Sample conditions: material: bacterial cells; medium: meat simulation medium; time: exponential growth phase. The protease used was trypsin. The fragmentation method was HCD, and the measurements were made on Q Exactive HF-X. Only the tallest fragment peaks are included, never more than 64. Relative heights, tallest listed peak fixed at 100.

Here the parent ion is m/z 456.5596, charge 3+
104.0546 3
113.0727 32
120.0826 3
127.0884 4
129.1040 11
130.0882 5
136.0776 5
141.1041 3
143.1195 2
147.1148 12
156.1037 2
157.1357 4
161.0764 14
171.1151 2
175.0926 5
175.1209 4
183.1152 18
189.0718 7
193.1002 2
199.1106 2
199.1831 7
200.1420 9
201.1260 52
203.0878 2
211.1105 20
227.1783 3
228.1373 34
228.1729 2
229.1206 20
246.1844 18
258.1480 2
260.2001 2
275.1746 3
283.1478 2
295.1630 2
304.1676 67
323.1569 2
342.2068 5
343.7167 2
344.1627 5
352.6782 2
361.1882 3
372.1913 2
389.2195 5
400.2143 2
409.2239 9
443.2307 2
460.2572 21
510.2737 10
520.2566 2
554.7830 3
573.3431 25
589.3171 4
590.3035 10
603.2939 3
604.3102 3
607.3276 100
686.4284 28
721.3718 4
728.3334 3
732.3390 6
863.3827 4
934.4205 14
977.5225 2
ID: GMAMEYRPADVK
Estimated confidence: 90%
Molecular formula: C58H94N16O18S2
Monoisotopic mass: 1366.6373 Da
Precursor mass error: +14.3 ppm
Intensity explained: 14%
Bond coverage: 5 of 11
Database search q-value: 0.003
Ion assignments: 246.1844 is y2, 161.0764 is a2, 147.1148 is y1, 129.1040 is y1-H2O, 590.3035 is y10²⁺, 189.0718 is b2, 130.0882 is y1-NH3, 136.0776 is immonium Y, 554.7830 is y9²⁺, 104.0546 is immonium M, 977.5225 is y8, 228.1729 is y2-H2O